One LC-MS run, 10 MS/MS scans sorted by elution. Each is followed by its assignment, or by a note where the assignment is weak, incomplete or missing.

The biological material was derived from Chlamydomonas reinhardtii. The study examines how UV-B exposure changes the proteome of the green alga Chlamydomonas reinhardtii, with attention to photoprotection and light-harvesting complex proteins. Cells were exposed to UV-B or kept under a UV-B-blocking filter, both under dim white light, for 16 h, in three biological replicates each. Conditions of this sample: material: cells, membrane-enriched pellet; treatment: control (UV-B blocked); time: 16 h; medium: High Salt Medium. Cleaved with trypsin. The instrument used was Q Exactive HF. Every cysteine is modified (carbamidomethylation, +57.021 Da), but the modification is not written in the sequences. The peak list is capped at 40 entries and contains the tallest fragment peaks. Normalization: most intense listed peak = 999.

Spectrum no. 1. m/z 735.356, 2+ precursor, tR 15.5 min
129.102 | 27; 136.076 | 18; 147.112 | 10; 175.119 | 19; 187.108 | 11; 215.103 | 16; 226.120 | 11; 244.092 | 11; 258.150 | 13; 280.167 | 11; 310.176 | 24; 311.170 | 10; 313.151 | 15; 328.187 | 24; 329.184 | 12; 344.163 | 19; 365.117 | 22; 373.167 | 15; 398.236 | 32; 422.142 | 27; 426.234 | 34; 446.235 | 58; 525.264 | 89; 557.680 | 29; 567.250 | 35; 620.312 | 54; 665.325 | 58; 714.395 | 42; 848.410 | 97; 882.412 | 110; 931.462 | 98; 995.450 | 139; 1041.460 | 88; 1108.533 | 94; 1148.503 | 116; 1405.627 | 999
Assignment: LTM[Oxidation]LM[Oxidation]SDSLGGNAK
Confidence in the match: 85%
Marked peaks: 995.450 y10, 848.410 y9, 1108.533 y11, 446.235 y5, 129.102 y1-H2O, 344.163 b3-H2O, 147.112 y1

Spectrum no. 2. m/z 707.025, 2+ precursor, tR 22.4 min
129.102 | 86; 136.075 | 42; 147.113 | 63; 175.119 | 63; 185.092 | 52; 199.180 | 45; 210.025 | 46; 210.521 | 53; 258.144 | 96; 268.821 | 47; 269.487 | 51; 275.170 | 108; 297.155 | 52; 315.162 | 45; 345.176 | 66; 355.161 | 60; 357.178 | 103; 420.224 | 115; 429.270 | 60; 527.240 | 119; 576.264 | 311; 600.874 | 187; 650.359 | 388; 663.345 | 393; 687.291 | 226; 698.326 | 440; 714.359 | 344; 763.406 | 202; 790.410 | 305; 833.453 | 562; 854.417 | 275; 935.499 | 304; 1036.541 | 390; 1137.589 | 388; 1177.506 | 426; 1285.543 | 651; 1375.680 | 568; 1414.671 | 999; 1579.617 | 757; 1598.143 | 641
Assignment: no confident match

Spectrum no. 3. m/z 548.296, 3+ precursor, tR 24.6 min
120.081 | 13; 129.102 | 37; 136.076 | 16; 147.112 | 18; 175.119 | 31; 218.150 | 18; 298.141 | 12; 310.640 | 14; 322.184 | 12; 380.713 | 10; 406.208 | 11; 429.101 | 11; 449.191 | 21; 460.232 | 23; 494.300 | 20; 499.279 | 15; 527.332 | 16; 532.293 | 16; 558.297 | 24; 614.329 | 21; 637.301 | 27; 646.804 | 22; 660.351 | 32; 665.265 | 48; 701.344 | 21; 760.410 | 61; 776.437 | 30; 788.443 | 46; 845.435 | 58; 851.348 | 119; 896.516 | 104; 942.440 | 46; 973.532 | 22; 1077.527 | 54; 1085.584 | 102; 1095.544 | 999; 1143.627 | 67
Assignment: M[Oxidation]PSLLPAEKEAEIAK
Confidence in the match: 65%
Marked peaks: 1095.544 b10-NH3, 1085.584 y10, 788.443 y7, 129.102 y1-H2O, 660.351 y6, 558.297 b5, 494.300 b5-CH4SO, 147.112 y1, 218.150 y2, 298.141 internal-PAE

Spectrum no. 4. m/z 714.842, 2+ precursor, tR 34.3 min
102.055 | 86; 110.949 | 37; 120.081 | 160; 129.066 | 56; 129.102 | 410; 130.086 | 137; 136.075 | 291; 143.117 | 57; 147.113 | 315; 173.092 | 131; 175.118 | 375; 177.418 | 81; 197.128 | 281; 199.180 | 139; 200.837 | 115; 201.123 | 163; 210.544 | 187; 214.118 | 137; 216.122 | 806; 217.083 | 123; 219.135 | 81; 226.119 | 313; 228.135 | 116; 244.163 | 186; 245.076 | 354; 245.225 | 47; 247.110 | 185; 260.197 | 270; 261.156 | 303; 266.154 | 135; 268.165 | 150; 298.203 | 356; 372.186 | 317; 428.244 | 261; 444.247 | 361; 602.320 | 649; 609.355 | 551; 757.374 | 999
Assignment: unknown

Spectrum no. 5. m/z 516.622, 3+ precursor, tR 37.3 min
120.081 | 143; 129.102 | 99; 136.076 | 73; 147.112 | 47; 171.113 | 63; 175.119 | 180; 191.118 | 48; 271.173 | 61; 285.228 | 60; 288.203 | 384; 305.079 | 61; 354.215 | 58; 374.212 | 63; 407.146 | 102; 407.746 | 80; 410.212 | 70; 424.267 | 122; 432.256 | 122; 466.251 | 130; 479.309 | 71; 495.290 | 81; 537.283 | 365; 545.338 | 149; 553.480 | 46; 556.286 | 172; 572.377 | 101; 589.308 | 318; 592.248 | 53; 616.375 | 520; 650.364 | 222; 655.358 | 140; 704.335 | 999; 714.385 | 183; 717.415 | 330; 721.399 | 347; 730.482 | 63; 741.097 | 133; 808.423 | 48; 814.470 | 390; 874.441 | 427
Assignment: KQQTDLLALYQAR
Confidence in the match: 95%
Marked peaks: 537.283 y4, 721.399 y6, 650.364 y5, 714.385 b6, 175.119 y1, 120.081 b2-H2O++, 136.076 immonium Y, 374.212 y3

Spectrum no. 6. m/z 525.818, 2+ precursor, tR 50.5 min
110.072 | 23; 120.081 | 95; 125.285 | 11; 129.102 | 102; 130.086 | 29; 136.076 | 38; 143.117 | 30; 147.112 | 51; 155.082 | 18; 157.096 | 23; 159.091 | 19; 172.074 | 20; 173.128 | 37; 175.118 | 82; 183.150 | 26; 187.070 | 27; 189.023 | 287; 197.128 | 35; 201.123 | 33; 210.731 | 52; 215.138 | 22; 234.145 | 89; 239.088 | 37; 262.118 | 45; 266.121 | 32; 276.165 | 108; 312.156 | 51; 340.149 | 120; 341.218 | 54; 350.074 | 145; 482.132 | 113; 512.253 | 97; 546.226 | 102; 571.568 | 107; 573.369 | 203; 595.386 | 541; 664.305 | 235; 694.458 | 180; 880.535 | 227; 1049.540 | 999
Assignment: GLGEVPLPLR
Confidence in the match: 70%
Marked peaks: 595.386 y5, 880.535 y8, 694.458 y6, 175.118 y1, 143.117 a2

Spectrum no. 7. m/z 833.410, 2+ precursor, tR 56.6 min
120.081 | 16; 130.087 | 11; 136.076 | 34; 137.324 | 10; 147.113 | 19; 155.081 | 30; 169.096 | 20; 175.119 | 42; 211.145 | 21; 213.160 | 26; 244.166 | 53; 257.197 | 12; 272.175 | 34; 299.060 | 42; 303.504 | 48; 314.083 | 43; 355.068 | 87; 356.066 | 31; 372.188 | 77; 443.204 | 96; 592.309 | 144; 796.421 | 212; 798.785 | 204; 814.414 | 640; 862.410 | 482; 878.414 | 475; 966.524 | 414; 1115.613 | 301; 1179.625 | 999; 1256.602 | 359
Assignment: none found

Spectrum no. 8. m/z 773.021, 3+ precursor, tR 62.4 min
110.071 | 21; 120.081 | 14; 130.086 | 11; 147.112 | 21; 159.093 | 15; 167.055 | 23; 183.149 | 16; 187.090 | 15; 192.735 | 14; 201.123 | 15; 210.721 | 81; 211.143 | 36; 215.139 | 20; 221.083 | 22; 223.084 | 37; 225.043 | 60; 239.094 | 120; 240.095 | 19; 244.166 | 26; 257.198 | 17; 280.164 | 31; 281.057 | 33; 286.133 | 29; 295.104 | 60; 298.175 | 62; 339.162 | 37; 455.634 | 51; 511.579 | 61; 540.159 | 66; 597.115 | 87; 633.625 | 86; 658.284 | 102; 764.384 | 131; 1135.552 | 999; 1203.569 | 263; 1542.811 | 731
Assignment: not identified

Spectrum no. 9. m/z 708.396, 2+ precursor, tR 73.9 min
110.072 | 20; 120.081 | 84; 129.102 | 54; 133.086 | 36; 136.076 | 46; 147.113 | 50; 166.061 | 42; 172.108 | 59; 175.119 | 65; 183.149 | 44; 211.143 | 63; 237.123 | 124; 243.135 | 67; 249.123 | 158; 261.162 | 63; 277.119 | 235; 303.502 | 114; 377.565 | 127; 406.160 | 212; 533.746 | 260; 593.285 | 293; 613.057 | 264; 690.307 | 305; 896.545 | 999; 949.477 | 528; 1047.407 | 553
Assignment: no confident match

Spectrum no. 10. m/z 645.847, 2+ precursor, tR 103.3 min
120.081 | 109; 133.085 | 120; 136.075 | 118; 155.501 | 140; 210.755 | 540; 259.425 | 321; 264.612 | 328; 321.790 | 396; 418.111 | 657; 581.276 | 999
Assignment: LLPSEAVAFGMR
Confidence in the match: 30%
Marked peaks: 581.276 y5, 120.081 immonium F